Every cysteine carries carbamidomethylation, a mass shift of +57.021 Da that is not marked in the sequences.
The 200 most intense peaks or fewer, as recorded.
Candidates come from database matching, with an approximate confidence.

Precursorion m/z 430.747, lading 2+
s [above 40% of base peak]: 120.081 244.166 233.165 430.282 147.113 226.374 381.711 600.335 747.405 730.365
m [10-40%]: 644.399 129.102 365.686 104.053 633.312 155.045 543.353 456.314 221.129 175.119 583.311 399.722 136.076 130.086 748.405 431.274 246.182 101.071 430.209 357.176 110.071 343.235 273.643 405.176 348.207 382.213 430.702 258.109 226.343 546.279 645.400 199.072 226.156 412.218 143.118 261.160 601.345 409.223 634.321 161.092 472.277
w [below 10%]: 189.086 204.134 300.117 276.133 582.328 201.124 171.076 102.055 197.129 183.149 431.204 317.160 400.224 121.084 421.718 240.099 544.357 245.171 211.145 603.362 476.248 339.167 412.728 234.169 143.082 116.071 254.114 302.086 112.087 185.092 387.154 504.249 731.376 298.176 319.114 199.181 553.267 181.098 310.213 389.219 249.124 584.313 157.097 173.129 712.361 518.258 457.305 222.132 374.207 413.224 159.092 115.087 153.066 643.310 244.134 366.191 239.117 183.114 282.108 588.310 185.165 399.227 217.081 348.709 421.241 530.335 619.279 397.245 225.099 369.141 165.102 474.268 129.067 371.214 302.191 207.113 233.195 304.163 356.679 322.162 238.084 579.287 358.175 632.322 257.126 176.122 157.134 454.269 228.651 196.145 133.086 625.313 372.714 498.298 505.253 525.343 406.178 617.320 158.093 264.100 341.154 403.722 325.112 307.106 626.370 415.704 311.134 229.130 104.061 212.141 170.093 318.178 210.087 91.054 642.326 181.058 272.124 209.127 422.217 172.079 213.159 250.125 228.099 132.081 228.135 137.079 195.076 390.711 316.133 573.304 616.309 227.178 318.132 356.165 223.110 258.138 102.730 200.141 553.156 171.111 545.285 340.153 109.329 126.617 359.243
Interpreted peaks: 147.113 [y1 +K]; 244.166 [y2 +P]; 343.235 [y3 +V]; 472.277 [y4 +E]; 600.335 [y5 +Q]; 747.405 [y6 +F]; 374.207 [y6^2]; 261.160 [b2 +LF]; 389.219 [b3 +Q]; 518.258 [b4 +E]; 129.102 [y1-18]; 130.086 [y1-17]; 226.156 [y2-18]; 454.269 [y4-18]; 582.328 [y5-18]; 583.311 [y5-17]; 233.165 [a2]; 339.167 [int QEV-18]; 357.176 [int QEV]; 405.176 [int FQE]; 504.249 [int FQEV]; 101.071 [Q immonium]; 102.055 [E immonium]; 120.081 [F immonium]; 121.084 [F immonium+i]; 234.169 [a2+i]; 245.171 [y2+i]; 406.178 [int FQE+i]; 505.253 [int FQEV+i]; 584.313 [y5-17+i]; 748.405 [y6+i]
Putative IDs:
- LFQEVPK, probability 0.99
Modified residues: none | Molecular formula: C41H65N9O11 | Monoisotopic mass: 859.4804 Da | Intensity explained: 33% | Precursor neutral mass: 859.479 Da | Residues the ladder does not order: none

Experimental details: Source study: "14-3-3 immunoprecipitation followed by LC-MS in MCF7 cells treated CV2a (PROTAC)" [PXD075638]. Biological source: Homo sapiens. Recorded for this sample: strain: MCF7; material: cells; extract: pan-14-3-3 immunoprecipitation. The protease here was trypsin. Mass spectrometer Orbitrap Exploris 480, fragmentation HCD.